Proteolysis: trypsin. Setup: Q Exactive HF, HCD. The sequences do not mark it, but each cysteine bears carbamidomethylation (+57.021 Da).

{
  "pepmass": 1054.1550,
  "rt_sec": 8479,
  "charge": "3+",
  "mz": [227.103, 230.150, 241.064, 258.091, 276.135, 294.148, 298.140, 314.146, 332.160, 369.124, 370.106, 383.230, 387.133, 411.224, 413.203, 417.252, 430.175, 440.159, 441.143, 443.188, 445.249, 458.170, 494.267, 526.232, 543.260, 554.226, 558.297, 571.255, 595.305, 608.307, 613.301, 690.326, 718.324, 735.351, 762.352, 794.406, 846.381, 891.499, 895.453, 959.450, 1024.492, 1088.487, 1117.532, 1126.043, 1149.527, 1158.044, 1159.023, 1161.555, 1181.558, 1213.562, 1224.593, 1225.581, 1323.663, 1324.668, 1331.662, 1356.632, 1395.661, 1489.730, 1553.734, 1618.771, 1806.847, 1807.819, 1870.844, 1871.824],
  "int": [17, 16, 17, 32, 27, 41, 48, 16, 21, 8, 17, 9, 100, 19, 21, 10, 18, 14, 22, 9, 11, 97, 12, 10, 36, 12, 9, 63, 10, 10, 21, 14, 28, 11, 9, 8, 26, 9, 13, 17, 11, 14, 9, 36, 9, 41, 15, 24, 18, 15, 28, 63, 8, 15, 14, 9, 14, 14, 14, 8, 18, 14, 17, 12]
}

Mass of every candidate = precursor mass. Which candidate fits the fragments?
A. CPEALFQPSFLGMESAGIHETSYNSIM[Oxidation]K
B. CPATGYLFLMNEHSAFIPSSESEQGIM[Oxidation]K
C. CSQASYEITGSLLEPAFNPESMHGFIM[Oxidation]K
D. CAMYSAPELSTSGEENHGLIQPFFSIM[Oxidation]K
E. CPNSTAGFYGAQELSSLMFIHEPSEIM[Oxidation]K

Option A, CPEALFQPSFLGMESAGIHETSYNSIM[Oxidation]K. Per candidate, the matched b and y ions number 15 for A, 4 for B, 1 for C, 3 for D and 2 for E.

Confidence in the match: 0.99
Matched peaks: internal PE = 227.103, y2-CH4SO = 230.150, b2 = 258.091, y2-H2O = 276.135, y2 = 294.148, internal PEA = 298.140, internal PSF = 332.160, b3-H2O = 369.124, b3 = 387.133, internal PEAL = 411.224, a4 = 430.175, b4-H2O = 440.159, b4 = 458.170, y4 = 494.267, a5 = 543.260, internal PEALF = 558.297, b5 = 571.255, y5 = 608.307, a6 = 690.326, b6 = 718.324, y7-CH4SO = 794.406, b7 = 846.381, y8-CH4SO = 895.453, y8 = 959.450, y9-CH4SO = 1024.492, y9 = 1088.487, y21-CH4SO++ = 1126.043, y21-NH3++ = 1149.527, y21++ = 1158.044, y10-CH4SO = 1161.555, y22-NH3++ = 1213.562, y12-CH4SO = 1331.662, y12 = 1395.661, y14-CH4SO = 1489.730, y14 = 1553.734, y15-CH4SO = 1618.771, y17 = 1870.844